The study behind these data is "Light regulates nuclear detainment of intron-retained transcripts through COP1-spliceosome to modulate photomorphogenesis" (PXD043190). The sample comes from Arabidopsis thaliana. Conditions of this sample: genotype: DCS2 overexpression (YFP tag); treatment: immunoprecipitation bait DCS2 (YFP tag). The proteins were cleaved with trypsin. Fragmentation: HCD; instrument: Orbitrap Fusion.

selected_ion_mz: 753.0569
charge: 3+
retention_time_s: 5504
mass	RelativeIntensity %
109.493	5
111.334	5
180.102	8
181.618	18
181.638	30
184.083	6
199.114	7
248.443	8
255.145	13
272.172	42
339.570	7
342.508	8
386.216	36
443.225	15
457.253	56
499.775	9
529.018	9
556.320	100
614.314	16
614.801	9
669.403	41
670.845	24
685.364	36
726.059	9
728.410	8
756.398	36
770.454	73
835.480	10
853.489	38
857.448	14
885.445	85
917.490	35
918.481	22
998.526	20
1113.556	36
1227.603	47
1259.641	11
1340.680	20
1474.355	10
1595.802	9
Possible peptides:
#1 RAGELSAAEIDNLM(+15.99)TIVANPR (99%)
Modified residues: oxidation on M14
Molecular formula: C94H161N29O33S
Precursor mass error: -1.9 ppm
Matched intensity: 79%
Precursor neutral mass: 2256.149 Da
Stretches of unproven order: R1-A7, P20-R21
Peak annotations: 255.145 y2-NH3 | 272.172 y2 | 386.216 y3 | 443.225 b9++ | 457.253 y4 | 556.320 y5 | 669.403 y6 | 670.845 b13++ | 685.364 b7 | 728.410 a8 | 756.398 b8 | 770.454 y7 | 853.489 y8-CH4SO | 857.448 a9 | 885.445 b9 | 917.490 y8 | 998.526 b10 | 1113.556 b11 | 1227.603 b12 | 1259.641 y11 | 1340.680 b13